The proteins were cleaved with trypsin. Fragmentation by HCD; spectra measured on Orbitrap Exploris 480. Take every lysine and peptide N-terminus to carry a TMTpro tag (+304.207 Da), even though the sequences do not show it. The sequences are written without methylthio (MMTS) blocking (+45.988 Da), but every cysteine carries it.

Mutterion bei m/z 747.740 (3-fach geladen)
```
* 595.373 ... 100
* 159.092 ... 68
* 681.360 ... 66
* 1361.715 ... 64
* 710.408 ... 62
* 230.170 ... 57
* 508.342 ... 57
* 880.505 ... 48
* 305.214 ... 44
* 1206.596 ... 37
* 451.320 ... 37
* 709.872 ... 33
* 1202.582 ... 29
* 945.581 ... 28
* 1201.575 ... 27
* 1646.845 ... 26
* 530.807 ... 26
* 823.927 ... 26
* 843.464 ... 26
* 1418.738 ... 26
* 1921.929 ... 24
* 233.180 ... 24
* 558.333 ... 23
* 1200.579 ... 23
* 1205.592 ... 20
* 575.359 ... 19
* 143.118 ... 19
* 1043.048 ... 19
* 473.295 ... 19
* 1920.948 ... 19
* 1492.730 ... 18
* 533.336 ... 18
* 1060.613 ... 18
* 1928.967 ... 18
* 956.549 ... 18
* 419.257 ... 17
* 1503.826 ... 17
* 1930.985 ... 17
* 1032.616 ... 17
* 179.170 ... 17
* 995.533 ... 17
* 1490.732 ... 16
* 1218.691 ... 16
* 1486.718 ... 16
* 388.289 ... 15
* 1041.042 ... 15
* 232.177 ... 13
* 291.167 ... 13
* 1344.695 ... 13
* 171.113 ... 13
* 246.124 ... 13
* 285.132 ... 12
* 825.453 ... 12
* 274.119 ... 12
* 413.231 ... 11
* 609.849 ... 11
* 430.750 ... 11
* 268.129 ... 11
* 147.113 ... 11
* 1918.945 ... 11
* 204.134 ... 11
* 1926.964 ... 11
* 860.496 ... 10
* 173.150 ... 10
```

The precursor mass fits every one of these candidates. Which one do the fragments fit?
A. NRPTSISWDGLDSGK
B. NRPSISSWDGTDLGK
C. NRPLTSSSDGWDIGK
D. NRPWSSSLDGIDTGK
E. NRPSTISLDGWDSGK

NRPTSISWDGLDSGK, choice A. Matches (b and y ions) = 18 for A, 4 for B, 6 for C, 4 for D and 12 for E.

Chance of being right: 0.99
Peak labels:
451.320	y1
508.342	y2
595.373	y3
710.408	y4
880.505	y6
995.533	y7
419.257	b1
575.359	b2
860.496	b5
430.750	b5++
1060.613	b7
530.807	b7++
1361.715	b9
681.360	b9++
1418.738	b10
709.872	b10++
1646.845	b12
823.927	b12++
558.333	b2-NH3
843.464	b5-NH3
956.549	b6-NH3
1344.695	b9-NH3
1032.616	a7
143.118	GL-CO internal
171.113	GL internal
246.124	SW-CO internal
274.119	SW internal
159.092	W immonium
305.214	cleaved tag